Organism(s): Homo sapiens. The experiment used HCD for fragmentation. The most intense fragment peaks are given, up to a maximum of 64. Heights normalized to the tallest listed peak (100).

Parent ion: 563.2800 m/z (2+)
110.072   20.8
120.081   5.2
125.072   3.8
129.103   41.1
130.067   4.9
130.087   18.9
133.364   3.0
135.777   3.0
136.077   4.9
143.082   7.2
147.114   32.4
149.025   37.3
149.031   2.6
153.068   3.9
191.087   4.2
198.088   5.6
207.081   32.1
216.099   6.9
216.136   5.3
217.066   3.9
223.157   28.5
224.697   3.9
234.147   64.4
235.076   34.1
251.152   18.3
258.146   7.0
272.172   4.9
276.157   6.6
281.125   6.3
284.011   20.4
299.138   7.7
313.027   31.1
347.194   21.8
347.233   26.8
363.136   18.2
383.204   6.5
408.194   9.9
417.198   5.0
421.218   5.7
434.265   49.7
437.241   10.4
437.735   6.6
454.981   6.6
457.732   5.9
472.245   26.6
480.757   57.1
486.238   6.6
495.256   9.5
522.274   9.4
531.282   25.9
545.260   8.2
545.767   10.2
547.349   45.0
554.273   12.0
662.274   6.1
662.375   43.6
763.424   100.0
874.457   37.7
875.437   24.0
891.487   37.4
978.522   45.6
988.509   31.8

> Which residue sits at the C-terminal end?
The residue is lysine (K).

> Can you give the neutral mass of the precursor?
1124.545 Da, where the mass equals 2 times (m/z − 1.00728).

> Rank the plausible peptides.
M[Oxidation]SQTDLSLSK
Confidence: 0.99

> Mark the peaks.
129.10,y1-18
130.09,y1-17
147.11,y1
198.09,internal-SQ-18
207.08,a2
216.10,internal-SQ
216.14,y2-18
217.07,b2-18
234.15,y2
235.08,b2
299.14,b3-64
347.23,y3
363.14,b3
417.20,internal-TDLS
434.27,y4
437.24,y8-18^2
437.74,y8-17^2
480.76,y9-18^2
531.28,prec-64^2
547.35,y5
554.27,prec-18^2
662.38,y6
763.42,y7
874.46,y8-17
891.49,y8
978.52,y9

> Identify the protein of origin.
Serpin B6 (SERPINB6, P35237), residues 305 to 314.

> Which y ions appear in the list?
y1, y2, y3, y4, y5, y6, y7, y8 and y9.

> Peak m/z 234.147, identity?
Peak at m/z 234.147, assigned y2: the last 2 residues (SK), charge 1+.